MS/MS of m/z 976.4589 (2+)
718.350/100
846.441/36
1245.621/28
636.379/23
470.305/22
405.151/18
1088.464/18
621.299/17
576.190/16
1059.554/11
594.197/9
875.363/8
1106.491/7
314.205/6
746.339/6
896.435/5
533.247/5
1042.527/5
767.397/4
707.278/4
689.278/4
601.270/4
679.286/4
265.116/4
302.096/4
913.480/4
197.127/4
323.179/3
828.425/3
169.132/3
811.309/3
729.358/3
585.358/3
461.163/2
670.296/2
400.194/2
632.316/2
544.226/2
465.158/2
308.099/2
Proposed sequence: EYADDIWNVKPC[Trioxidation]RPVV
Probability: 90%
Could also be: n/a
Formula: C86H130N22O28S | Theoretical neutral mass: 1950.9146 Da | Error: -5.8 ppm | Share of listed intensity explained: 83% | Backbone bonds with an ion: 8 of 15
Peak identities: int PV-CO 169.132, int PV 197.127, a2 265.116, int ADD 302.096, int C[Trioxidation]R 308.099, y3 314.205, int WNV 400.194, int PC[Trioxidation]R 405.151, b4-H2O 461.163, int YADD 465.158, y4 470.305, int KPC[Trioxidation]R 533.247, b5-H2O 576.190, b5 594.197, int PC[Trioxidation]RPV 601.270, y5 621.299, a6 679.286, b6-H2O 689.278, b6 707.278, y6 718.350, y7 846.441, b7-H2O 875.363, y9-NH3 1042.527, y9 1059.554, b9-H2O 1088.464, y10 1245.621

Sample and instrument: In terms of species, the sample is from Polytomella sp. SAG 198.80. Experimental condition: strain: SAG 198.80; material: cells; medium: HAP medium with acetate (1 gC/L); time: exponential growth phase. Proteolysis: trypsin. These spectra were measured on Q Exactive HF.